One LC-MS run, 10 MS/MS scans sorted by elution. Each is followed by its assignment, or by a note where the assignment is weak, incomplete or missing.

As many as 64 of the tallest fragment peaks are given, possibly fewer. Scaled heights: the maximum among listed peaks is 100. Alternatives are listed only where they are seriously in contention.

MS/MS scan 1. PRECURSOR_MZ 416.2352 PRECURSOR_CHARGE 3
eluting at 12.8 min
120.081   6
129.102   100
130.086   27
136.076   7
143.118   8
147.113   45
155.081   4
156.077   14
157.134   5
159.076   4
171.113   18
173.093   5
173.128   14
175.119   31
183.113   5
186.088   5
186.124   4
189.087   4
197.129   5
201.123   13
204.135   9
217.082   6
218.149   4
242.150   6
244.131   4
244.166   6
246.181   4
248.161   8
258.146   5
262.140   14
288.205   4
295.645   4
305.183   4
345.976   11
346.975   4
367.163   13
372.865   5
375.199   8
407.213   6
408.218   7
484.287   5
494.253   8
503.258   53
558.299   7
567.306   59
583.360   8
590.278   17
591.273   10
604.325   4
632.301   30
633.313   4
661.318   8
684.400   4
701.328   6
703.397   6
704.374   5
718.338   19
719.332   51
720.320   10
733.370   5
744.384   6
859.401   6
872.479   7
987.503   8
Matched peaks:
m/z 147.113: y1 +K
m/z 244.166: y5^2
m/z 244.131: b2 +KD
m/z 173.093: b3^2 +T
m/z 590.278: b6 +SAS
m/z 295.645: b6^2
m/z 661.318: b7 +A
m/z 987.503: b11
m/z 494.253: b11^2
m/z 129.102: y1-H2O
m/z 130.086: y1-NH3
m/z 407.213: b9-H2O^2
Sequence: KDTSASAVAVGLK
Match confidence: weak, 60%
Also possible: IGAEYNALPAVK selected as M+1, very weak, 10%; something unlisted, very weak, 30%
The evidence is split between these peptides.

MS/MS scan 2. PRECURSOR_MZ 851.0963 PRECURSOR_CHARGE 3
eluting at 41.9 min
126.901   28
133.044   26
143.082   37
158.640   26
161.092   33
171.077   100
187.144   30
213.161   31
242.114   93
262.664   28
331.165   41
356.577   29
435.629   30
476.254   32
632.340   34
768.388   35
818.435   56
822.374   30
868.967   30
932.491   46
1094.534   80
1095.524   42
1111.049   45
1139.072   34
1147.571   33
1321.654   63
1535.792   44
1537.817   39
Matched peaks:
m/z 476.254: y4
m/z 818.435: y7 +GER
m/z 1094.534: y9 +FE
m/z 1321.654: y11 +QV
m/z 1535.792: y13 +TI
m/z 768.388: y13^2
m/z 932.491: y16^2 +QTV
m/z 1111.049: y19^2 +DNQ
m/z 331.165: b4
m/z 171.077: b2-H2O
m/z 242.114: b3-H2O
m/z 161.092: a2
m/z 143.082: internal AA
Sequence: STAADNQQTVTIQVFEGERPMTK
Match confidence: strong, 90%

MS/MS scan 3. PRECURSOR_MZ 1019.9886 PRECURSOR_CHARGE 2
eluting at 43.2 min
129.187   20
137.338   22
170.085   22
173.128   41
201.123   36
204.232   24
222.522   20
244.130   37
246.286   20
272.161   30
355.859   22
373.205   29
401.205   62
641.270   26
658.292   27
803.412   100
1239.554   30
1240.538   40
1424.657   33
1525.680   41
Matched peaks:
m/z 803.412: y7
m/z 1239.554: y10 +C[+57.0215]FE
m/z 1525.680: y13 +TNA
m/z 201.123: b2 +TV
m/z 272.161: b3 +A
m/z 401.205: b4 +E
m/z 173.128: a2
Sequence: TVAEITNAC[+57.0215]FEPANQM[+15.9949]VK
Match confidence: strong, 85%
Also possible: something unlisted, very weak, 15%

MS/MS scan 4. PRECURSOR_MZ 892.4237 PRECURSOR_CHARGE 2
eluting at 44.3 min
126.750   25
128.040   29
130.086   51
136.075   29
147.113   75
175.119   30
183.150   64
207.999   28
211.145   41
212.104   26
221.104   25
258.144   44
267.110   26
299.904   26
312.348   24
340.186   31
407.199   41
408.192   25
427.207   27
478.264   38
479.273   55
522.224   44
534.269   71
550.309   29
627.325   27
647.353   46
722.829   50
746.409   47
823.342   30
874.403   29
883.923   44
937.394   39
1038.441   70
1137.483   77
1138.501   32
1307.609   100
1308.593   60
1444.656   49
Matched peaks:
m/z 147.113: y1 +K
m/z 407.199: y3 +ME
m/z 522.224: y4 +D
m/z 823.342: y6 +WD
m/z 1137.483: y9 +VTN
m/z 1307.609: y11 +GI
m/z 1444.656: y12 +H
m/z 722.829: y12^2
m/z 211.145: b2 +PI
m/z 340.186: b3 +E
m/z 534.269: b5 +HG
m/z 647.353: b6 +I
m/z 746.409: b7 +V
m/z 130.086: y1-NH3
m/z 258.144: y2-H2O
m/z 183.150: a2
m/z 883.923: precursor-NH3^2
m/z 267.110: internal EH
Sequence: PIEHGIVTNWDDMEK
Match confidence: very strong, 99%

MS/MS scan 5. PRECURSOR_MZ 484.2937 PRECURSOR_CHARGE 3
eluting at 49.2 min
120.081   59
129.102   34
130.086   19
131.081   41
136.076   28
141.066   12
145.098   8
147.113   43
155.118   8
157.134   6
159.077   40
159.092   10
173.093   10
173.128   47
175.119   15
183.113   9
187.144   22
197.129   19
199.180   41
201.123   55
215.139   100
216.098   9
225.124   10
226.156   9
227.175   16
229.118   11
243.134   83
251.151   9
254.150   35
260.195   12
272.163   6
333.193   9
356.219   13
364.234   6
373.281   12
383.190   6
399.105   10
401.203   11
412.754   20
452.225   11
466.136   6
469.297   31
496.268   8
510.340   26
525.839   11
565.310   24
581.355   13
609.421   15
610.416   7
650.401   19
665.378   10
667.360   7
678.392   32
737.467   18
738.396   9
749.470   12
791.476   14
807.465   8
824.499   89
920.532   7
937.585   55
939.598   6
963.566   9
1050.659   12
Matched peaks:
m/z 175.119: y1 +R
m/z 650.401: y5
m/z 749.470: y6 +V
m/z 963.566: y8 +DV
m/z 201.123: b2 +TV
m/z 183.113: b2-H2O
m/z 173.128: a2
m/z 136.076: Y immonium
Sequence: TVTAIDVVYALKR selected as M+2
Match confidence: moderate, 65%
Also possible: something unlisted, very weak, 35%

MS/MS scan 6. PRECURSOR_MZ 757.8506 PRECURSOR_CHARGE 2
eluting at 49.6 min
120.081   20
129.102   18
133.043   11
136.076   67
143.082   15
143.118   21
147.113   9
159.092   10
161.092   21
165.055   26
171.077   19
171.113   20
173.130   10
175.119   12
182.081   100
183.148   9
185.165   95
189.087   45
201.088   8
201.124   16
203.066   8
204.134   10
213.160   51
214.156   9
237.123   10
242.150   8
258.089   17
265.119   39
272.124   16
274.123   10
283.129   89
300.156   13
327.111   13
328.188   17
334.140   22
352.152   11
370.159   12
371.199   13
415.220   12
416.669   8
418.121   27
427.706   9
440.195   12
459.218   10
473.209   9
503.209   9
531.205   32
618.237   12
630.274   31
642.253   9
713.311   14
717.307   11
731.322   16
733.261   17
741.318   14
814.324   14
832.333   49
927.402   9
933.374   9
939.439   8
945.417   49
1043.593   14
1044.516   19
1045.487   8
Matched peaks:
m/z 182.081: y1 +Y
m/z 283.129: y2 +T
m/z 370.159: y3 +S
m/z 213.160: b2 +LV
m/z 328.188: b3 +D
m/z 415.220: b4 +S
m/z 832.333: b7 +PC[+57.0215]C[+57.0215]
m/z 945.417: b8 +I
m/z 265.119: y2-H2O
m/z 352.152: y3-H2O
m/z 814.324: b7-H2O
m/z 927.402: b8-H2O
m/z 185.165: a2
m/z 161.092: internal TS-CO
m/z 171.077: internal TS-H2O
m/z 173.130: internal VT-CO
m/z 189.087: internal TS
m/z 201.124: internal VT
m/z 203.066: internal DS
m/z 258.089: internal PC[+57.0215]
m/z 274.123: internal C[+57.0215]I
m/z 418.121: internal PC[+57.0215]C[+57.0215]
m/z 531.205: internal PC[+57.0215]C[+57.0215]I
m/z 630.274: internal PC[+57.0215]C[+57.0215]IV
m/z 731.322: internal PC[+57.0215]C[+57.0215]IVT
m/z 133.043: C(cam) immonium
m/z 136.076: Y immonium
Sequence: LVDSPC[+57.0215]C[+57.0215]IVTSTY
Match confidence: very strong, 99%

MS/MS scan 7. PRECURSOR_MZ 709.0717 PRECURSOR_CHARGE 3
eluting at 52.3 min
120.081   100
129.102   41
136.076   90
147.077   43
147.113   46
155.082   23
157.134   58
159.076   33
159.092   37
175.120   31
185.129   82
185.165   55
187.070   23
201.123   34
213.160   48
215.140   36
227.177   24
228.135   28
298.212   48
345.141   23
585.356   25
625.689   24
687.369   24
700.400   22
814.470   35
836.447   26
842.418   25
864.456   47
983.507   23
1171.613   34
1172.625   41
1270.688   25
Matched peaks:
m/z 147.113: y1 +K
m/z 585.356: y5
m/z 836.447: y7 +HN
m/z 1171.613: y10 +STF
m/z 1270.688: y11 +V
m/z 864.456: y16^2
m/z 185.129: b2 +LA
m/z 298.212: b3 +L
m/z 129.102: y1-H2O
m/z 157.134: a2
m/z 345.141: internal TGGE
m/z 120.081: F immonium
m/z 1172.625: y10 isotope
Sequence: LALVTGGEIVSTFHNPELVK selected as M+1
Match confidence: strong, 90%

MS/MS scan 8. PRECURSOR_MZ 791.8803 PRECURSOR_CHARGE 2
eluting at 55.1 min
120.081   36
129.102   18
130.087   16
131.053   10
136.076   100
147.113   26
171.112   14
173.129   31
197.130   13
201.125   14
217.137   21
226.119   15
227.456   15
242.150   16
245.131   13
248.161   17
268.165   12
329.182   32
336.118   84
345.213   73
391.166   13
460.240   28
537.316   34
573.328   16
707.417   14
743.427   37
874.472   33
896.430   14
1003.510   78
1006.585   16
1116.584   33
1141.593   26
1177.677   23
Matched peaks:
m/z 147.113: y1 +K
m/z 248.161: y2 +T
m/z 345.213: y3 +P
m/z 460.240: y4 +D
m/z 573.328: y5 +L
m/z 743.427: y7 +GI
m/z 874.472: y8 +M
m/z 1003.510: y9 +E
m/z 1116.584: y10 +I
m/z 336.118: b3 +YGD
m/z 129.102: y1-H2O
m/z 130.087: y1-NH3
m/z 171.112: internal GI
m/z 217.137: internal MI-CO
m/z 245.131: internal MI
m/z 136.076: Y immonium
Sequence: YGDMIEMGILDPTK
Match confidence: weak, 50%
Also possible: YGDMLEMGILDPTK, weak, 50%
These differ only by I and L, which have the same mass.

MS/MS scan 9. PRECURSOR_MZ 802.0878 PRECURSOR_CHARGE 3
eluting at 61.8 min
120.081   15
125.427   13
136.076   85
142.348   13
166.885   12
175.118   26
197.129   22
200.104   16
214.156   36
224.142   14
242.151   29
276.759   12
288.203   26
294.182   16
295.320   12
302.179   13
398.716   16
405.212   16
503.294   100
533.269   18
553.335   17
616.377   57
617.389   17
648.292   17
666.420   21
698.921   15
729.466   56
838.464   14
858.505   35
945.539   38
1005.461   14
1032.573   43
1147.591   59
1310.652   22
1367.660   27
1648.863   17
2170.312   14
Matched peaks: nothing assigned
Sequence: unknown

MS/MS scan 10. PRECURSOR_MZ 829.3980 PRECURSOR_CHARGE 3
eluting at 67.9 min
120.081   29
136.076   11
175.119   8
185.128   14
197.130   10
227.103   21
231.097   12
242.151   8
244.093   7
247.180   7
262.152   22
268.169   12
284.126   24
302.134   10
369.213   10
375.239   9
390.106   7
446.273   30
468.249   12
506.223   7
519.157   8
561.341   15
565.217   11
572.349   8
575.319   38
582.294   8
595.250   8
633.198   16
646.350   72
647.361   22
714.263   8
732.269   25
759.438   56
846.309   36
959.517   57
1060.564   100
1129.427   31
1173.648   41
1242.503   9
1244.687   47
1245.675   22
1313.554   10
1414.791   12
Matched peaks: nothing assigned
Sequence: no peptide assigned

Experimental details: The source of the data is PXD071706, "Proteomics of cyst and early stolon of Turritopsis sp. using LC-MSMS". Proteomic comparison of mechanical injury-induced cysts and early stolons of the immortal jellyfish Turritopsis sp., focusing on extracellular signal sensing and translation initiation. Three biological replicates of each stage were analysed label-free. The sample: organism: Turritopsis sp; material: cyst; treatment: mechanical injury. The peptides result from digestion with trypsin. The peptide ions were fragmented by HCD; the mass spectrometer was LTQ Orbitrap.